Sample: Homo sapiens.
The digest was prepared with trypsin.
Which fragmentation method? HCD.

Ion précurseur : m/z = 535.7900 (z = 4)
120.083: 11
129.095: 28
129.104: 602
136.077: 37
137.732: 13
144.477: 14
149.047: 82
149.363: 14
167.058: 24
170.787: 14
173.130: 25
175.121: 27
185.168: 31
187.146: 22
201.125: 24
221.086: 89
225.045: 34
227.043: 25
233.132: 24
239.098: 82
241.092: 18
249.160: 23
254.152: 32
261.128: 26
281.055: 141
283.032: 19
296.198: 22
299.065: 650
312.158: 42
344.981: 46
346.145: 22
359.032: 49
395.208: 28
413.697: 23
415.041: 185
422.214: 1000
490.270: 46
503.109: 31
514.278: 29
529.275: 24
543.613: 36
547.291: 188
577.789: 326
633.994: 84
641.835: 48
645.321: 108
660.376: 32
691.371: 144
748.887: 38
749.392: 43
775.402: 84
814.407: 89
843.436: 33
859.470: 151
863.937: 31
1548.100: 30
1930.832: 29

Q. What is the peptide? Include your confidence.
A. IKATVMDVKPVDYREYGR
Certainty: near certain, 99%
Close rivals: n/a

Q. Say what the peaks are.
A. imm(Y) (136.077); y1 (175.121); b3-NH3 (296.198); int(PVD) (312.158); int(VMD) (346.145); y3 (395.208); y6-NH3++ (413.697); y6++ (422.214); y9++ (577.789); y10++ (641.835); y11++ (691.371); y12++ (748.887); y12++ 13C (749.392); y13++ (814.407); y14++ (863.937)

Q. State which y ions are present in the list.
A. y1, y3, y6, y9, y10, y11, y12, y13 and y14.

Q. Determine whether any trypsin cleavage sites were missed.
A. Missed sites: 2, after K2 and R14.

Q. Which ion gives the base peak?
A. The peak at m/z 422.214 is y6++: the last 6 residues (YREYGR), charge 2+.

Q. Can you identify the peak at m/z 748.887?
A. The ion observed at m/z 748.887 is y12++. It represents the last 12 residues (DVKPVDYREYGR), charge 2+.